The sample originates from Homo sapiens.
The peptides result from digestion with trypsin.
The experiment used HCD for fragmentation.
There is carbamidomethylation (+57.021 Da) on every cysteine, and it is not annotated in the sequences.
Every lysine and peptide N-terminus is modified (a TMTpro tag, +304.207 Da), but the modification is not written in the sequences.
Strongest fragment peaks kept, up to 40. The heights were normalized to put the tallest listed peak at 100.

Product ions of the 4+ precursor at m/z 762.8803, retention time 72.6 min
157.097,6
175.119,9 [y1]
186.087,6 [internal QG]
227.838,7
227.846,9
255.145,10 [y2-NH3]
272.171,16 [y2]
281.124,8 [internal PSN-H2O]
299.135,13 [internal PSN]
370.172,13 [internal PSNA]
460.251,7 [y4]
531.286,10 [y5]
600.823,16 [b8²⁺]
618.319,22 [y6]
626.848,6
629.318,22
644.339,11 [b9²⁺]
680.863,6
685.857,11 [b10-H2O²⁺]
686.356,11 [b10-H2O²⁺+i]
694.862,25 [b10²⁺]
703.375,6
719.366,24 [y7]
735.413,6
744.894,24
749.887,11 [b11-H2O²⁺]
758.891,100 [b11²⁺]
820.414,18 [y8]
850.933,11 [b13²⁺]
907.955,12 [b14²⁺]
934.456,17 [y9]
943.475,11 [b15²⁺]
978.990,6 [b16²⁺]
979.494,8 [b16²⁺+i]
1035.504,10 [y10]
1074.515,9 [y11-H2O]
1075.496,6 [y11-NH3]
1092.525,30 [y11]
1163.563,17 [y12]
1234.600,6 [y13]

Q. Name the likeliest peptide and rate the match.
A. SQNRPQGQSTQPSNAAGTNTTSASTPR
Estimated probability: 99%
Could also be: none found